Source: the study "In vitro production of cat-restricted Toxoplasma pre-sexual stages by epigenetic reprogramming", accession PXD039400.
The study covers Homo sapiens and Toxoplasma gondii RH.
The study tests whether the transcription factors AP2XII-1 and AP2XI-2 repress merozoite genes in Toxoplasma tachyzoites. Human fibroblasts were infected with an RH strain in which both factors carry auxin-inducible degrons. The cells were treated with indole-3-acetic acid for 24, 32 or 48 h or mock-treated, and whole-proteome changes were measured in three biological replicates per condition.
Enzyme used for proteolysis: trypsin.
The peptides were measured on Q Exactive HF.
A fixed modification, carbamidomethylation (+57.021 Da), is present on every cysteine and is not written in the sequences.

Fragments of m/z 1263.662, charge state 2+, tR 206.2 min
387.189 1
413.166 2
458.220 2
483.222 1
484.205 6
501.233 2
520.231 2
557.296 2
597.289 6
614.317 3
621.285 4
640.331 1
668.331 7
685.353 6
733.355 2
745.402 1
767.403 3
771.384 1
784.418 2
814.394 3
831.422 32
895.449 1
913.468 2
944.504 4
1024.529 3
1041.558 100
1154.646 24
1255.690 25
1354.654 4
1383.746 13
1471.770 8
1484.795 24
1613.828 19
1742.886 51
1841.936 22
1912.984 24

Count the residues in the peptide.
The peptide has 23 residues.

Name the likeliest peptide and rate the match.
QVSDALAVEETQTLPLPLTSEER
Estimated confidence: probable

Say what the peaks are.
1041.56 = y9, 1742.89 = y15, 831.42 = y7, 1255.69 = y11, 1154.65 = y10, 1912.98 = y17, 1484.80 = y13, 1841.94 = y16, 1613.83 = y14, 1383.75 = y12, 668.33 = b7-NH3, 597.29 = b6-NH3, 685.35 = b7, 484.21 = b5-NH3, 944.50 = y8, 1354.65 = b13-H2O, 621.29 = y5, 814.39 = y7-NH3, 767.40 = b8-NH3, 614.32 = b6, 1024.53 = y9-NH3, 784.42 = b8, 501.23 = b5, 413.17 = b4-NH3, 520.23 = y4, 913.47 = b9, 895.45 = b9-H2O, 483.22 = b5-H2O, 387.19 = int. SDAL

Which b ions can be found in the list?
b5, b6, b7, b8 and b9.

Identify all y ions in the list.
y4, y5, y7, y8, y9, y10, y11, y12, y13, y14, y15, y16 and y17.

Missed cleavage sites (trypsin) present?
It has none.